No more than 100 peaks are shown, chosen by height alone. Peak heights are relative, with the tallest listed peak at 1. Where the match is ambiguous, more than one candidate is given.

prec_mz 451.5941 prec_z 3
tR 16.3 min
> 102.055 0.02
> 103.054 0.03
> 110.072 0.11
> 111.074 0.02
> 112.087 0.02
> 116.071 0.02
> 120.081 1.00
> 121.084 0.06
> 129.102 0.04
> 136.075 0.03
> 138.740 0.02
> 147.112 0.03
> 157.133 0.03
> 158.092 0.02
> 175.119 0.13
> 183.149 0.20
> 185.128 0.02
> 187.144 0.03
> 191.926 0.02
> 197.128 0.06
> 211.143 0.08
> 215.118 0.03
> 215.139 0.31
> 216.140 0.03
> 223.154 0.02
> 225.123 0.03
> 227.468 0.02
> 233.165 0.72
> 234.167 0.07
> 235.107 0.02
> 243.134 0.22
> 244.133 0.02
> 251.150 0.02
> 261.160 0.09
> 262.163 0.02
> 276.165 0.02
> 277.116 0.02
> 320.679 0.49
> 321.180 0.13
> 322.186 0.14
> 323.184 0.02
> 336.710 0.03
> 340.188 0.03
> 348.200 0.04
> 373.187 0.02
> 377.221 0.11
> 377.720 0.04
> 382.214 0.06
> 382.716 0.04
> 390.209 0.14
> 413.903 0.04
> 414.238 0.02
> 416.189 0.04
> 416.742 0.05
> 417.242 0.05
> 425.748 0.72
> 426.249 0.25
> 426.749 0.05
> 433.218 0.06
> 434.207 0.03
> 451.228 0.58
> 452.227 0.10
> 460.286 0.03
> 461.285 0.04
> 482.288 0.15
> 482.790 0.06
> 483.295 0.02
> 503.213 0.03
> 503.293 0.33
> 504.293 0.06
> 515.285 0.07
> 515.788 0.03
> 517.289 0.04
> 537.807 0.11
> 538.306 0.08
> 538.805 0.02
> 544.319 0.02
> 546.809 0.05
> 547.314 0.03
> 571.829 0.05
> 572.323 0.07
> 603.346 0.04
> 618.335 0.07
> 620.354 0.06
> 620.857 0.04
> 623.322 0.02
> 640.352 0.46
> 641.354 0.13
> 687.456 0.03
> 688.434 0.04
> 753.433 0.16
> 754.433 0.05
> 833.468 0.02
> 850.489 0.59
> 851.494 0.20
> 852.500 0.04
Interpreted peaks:
102.055  imm. E
110.072  imm. H
111.074  imm. H+i
112.087  imm. R-NH3
120.081  imm. F
121.084  imm. F+i
158.092  y1-NH3
175.119  y1
183.149  int(LP-CO)
211.143  int(LP)
215.139  int(IE-CO)
216.140  int(IE-CO)+i
223.154  int(LH-CO)
225.123  int(IE-H2O)
233.165  a2
234.167  a2+i
243.134  int(IE)
251.150  int(LH)
261.160  b2
262.163  b2+i
276.165  y2
320.679  y5(2+)
321.180  y5(2+)+i
340.188  int(ELP)
348.200  int(PLH)
373.187  y3-NH3
377.221  y6(2+)
377.720  y6(2+)+i
390.209  b3
416.742  b7-H2O(2+)
417.242  y7-NH3(2+)
425.748  b7(2+)
426.249  b7(2+)+i
426.749  b7(2+)+2i
461.285  int(LPLH)
482.288  b8(2+)
482.790  b8(2+)+i
483.295  b8(2+)+2i
503.293  b4
504.293  b4+i
537.807  y9-H2O(2+)
538.306  y9-H2O(2+)+i
538.805  y9-H2O(2+)+2i
546.809  y9(2+)
547.314  y9(2+)+i
603.346  y10(2+)
623.322  y5-NH3
640.352  y5
641.354  y5+i
753.433  y6
754.433  y6+i
833.468  y7-NH3
850.489  b7
851.494  b7+i
852.500  b7+2i
Rank 1: FIELPLHLNTR
Certainty: 99%
Modified residues: none; Chemical formula: C63H101N17O16; Theoretical neutral mass: 1351.7612 Da; Precursor mass error: -0.6 ppm; Intensity explained: 79%; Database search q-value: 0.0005; Residues whose order the peaks leave open: none

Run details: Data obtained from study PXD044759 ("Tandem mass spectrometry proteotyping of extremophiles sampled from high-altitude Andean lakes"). Cells grown in liquid culture; proteins loaded on SP3 beads, reduced, alkylated and trypsin-digested; peptides analysed by shotgun LC-MS/MS on a Q Exactive HF. Sample conditions: organism: unclassified Chromatiaceae bacterium; strain: isolate SS13; material: cells. Digestion of the proteins employed trypsin. For these measurements the instrument was Q Exactive HF.